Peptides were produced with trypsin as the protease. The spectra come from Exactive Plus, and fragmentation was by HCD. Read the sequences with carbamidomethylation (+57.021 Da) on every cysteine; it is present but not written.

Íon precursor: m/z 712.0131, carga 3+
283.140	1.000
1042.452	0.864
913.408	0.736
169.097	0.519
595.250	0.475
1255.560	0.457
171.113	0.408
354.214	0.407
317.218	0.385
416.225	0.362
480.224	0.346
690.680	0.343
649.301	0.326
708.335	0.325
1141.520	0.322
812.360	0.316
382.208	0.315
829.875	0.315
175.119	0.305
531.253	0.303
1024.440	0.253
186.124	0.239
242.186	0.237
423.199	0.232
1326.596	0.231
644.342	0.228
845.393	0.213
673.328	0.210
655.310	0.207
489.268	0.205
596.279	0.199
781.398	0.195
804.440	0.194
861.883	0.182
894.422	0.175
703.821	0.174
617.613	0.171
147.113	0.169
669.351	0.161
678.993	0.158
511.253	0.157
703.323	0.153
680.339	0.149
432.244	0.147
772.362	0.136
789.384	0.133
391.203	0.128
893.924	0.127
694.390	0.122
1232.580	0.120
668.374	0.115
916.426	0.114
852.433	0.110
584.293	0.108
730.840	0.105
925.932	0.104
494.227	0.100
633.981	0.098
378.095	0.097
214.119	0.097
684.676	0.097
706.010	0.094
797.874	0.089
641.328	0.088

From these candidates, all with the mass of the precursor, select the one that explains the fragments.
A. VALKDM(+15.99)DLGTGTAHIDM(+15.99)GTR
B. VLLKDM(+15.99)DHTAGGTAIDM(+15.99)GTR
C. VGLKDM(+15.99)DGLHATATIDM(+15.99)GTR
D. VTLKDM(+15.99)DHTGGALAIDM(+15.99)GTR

Choice A, VALKDM(+15.99)DLGTGTAHIDM(+15.99)GTR. How many b and y ions match? 14 for A, 5 for B, 5 for C and 4 for D.

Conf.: 0.99
Ion assignments: 175.119 -> y1, 480.224 -> y4, 595.250 -> y5, 708.335 -> y6, 845.393 -> y7, 423.199 -> y7 2+, 916.426 -> y8, 1232.580 -> y12, 673.328 -> y13 2+, 730.840 -> y14 2+, 861.883 -> y16 2+, 925.932 -> y17 2+, 617.613 -> y17 3+, 655.310 -> y18 3+, 678.993 -> y19 3+, 171.113 -> b2, 789.384 -> b7, 416.225 -> y4-CH4SO, 531.253 -> y5-CH4SO, 781.398 -> y7-CH4SO, 391.203 -> y7-CH4SO 2+, 852.433 -> y8-CH4SO, 641.328 -> y13-CH4SO 2+, 829.875 -> y16-CH4SO 2+, 893.924 -> y17-CH4SO 2+, 772.362 -> b7-NH3, 690.680 -> precursor-CH4SO 3+, 706.010 -> precursor-H2O 3+, 378.095 -> int. DM(+15.99)D, 894.422 -> y17-CH4SO 2+ isotope